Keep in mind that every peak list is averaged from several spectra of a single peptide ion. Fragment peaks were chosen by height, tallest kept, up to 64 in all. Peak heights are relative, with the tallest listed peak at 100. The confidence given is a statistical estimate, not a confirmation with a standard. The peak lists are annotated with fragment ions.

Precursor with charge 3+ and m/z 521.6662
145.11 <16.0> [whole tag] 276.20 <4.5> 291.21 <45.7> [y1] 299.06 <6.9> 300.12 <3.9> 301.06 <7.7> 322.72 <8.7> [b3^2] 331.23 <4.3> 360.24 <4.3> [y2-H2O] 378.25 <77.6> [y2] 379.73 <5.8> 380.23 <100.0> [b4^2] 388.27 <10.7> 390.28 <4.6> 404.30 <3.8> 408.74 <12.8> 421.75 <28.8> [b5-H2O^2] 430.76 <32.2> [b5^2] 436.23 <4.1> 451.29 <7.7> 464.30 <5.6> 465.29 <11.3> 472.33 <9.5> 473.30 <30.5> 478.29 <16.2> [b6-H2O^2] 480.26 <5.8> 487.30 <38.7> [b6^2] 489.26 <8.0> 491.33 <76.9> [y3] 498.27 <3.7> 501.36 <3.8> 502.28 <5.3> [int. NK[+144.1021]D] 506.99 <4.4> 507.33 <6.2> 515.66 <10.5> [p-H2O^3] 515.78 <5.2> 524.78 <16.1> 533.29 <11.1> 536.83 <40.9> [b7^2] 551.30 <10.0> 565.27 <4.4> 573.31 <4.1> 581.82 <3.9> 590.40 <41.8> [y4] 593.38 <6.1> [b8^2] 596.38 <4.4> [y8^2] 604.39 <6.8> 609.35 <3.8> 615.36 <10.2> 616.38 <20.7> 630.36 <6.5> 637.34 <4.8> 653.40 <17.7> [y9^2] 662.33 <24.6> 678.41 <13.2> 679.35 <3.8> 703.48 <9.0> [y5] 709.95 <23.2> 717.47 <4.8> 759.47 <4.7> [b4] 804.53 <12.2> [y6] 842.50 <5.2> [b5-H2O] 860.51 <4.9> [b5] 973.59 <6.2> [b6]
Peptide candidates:
#1 [+144.1021]-INK[+144.1021]DTLVISK[+144.1021], probability 0.99
Mods: an iTRAQ 4-plex tag on the N-terminus, an iTRAQ 4-plex tag on K3 and an iTRAQ 4-plex tag on K10 | Molecular formula: C62[13C]9H127N16[15N]3O19

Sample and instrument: Biological source: Plasmodium falciparum. Spectra were acquired by HCD fragmentation.